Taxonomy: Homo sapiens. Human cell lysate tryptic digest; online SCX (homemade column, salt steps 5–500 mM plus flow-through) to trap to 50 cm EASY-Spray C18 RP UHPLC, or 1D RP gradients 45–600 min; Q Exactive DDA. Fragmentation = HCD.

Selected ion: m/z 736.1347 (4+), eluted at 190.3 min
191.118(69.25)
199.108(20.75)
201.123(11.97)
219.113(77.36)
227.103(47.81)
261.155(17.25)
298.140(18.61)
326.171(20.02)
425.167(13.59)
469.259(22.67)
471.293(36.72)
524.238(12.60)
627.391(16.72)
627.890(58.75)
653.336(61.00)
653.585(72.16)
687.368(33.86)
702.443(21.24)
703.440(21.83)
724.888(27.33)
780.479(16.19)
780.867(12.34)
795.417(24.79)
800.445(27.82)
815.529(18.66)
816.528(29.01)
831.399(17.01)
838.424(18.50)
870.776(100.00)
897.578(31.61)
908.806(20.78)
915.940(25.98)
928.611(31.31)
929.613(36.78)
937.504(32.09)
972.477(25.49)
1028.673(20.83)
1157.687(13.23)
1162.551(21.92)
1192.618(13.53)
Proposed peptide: AFLPEAFDFIARDPAETLHLSEPLGGK
Conf.: high
Other contenders: none
Modifications: none; Elemental formula: C136H205N33O40; Mass error: +2.6 ppm; From protein: Deaminated glutathione amidase (NIT1, Q86X76); Observed mass: 2940.510 Da; Residues whose order the peaks leave open: A1-F2, A6-D13, P14-L18, S21-E22, P23-L24, G25-K27
Assignments: 870.776 y24+++; 219.113 b2; 653.585 y24++++ 13C; 191.118 a2; 653.336 y24++++; 227.103 int PE; 471.293 y5; 687.368 y7; 937.504 y9; 800.445 y8; 724.888 y14++; 795.417 y22+++; 469.259 y9++; 199.108 int PE-CO; 298.140 int PEA; 838.424 y23+++; 261.155 y3; 1192.618 y22++; 201.123 int LS